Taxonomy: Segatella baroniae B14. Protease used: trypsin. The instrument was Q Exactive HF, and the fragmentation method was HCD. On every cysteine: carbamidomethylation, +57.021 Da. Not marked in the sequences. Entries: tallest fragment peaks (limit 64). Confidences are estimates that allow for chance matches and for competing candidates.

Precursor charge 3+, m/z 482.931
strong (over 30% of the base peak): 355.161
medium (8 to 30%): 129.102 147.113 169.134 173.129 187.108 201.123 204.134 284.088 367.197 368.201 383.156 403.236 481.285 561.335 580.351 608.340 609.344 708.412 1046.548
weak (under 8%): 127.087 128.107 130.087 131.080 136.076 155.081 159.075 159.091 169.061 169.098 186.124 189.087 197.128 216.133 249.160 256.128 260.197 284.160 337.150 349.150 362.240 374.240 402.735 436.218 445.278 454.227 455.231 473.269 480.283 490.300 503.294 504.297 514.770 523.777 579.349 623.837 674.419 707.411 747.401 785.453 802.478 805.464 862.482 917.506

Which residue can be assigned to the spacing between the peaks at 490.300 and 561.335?
Here the gap is 71.035, a match for alanine (A) with its residue mass of 71.037.

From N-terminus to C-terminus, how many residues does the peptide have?
A total of 13 residues.

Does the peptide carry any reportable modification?
None.

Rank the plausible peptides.
1) VTSLEDQLAQSKK (near certain, 99%)

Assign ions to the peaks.
y1 147.113, y3 362.240, y4 490.300, y5 561.335, y6 674.419, y7 802.478, y8 917.506, y9 1046.548, y9++ 523.777, y11++ 623.837, b2 201.123, y1-H2O 129.102, y1-NH3 130.087, y4-NH3 473.269, y7-NH3 785.453, y9-H2O++ 514.770, a2 173.129
Probable co-eluting peptide: TGPVYANLK, charge 2, m/z 481.77; its peaks: b2 159.075, b3 256.128, y2 260.197, y3 374.240, y4 445.278, y5 608.340, y6 707.411